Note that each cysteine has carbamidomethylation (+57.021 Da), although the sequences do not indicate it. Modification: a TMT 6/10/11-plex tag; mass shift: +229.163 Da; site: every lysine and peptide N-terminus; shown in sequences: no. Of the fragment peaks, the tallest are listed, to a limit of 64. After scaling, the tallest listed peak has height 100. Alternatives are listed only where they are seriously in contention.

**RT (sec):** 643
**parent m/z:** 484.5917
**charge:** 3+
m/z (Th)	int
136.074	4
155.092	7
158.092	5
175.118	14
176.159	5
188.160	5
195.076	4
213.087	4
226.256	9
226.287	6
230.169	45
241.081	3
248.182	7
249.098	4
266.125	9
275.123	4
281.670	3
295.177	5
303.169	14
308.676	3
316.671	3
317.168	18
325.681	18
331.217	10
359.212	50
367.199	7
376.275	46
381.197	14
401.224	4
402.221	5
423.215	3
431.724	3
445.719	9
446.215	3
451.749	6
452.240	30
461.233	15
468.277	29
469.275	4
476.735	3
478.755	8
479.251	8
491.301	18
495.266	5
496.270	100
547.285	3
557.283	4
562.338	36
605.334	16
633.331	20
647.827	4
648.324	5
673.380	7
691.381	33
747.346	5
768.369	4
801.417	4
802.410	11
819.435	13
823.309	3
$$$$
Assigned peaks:
230.169 intact tag
266.125 internal HQ
275.123 internal HH
281.670 y3++
317.168 b3++
331.217 a1
359.212 b1
376.275 y1
381.197 b4++
445.719 b5++
468.277 a2
478.755 y6++
491.301 y2
496.270 b2
547.285 y7++
562.338 y3
605.334 a3
633.331 b3
691.381 y4
802.410 y5-NH3
819.435 y5
Best candidate: EHHQEADK
Confidence in the match: secure
Precursor mass error: -2.6 ppm
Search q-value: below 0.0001
Source protein: A-kinase anchor protein 11 (AKAP11, Q9UKA4)
Protein positions: 1416-1423
Species: Homo sapiens
Precursor neutral mass: 1450.753 Da

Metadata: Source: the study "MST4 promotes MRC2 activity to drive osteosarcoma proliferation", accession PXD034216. The sample is from Homo sapiens. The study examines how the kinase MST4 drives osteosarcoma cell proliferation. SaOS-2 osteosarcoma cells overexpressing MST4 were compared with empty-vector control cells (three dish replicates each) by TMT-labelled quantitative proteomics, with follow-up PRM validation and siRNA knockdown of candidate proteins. The sample: strain: SaOS-2; material: osteosarcoma cells; tmt mix: MST4 overexpression and empty vector control, three replicates each. Proteins were proteolysed with trypsin. MS instrument: Orbitrap Fusion | fragmentation: HCD.